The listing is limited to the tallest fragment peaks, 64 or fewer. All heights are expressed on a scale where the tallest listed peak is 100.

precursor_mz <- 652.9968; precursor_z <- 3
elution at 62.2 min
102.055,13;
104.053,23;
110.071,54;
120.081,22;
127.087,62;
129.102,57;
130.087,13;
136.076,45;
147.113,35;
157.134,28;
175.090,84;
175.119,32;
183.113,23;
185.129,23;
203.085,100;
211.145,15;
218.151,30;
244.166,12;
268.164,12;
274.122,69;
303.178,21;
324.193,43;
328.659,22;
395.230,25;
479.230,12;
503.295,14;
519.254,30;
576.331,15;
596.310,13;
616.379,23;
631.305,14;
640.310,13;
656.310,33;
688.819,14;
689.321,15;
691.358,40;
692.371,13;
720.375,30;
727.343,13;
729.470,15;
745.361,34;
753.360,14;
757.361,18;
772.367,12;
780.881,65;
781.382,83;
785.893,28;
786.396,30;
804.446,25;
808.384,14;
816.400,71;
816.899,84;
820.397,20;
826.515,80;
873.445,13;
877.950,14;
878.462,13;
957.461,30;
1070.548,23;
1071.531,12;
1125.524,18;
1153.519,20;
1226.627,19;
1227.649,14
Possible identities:
- AMALMGGVGVLHNNC[Carbamidomethyl]TIAK 99%
Mods: carbamidomethylation on C15
Formula: C82H141N25O24S3
Monoisotopic mass: 1955.9743 Da
Precursor mass error: -2.9 ppm
Intensity explained: 36%
Precursor neutral mass: 1955.969 Da
Marked peaks: 104.053 immonium M | 110.071 immonium H | 129.102 y1-H2O | 130.087 y1-NH3 | 147.113 y1 | 175.090 a2 | 203.085 b2 | 218.151 y2 | 274.122 b3 | 479.230 y8(2+) | 689.321 y6-NH3 | 720.375 y14(2+) | 785.893 y15(2+) | 786.396 y15(2+) isotope | 820.397 y7 | 877.950 y17(2+) | 957.461 y8 | 1070.548 y9 | 1226.627 y11

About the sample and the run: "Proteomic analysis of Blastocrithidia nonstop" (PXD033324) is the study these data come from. Experimental condition: organism: Blastocrithidia nonstop; strain: p57; material: cells; extract: tryptic peptides (FASP). Proteins were proteolysed with trypsin. Mass spectrometer LTQ Orbitrap Elite, fragmentation HCD.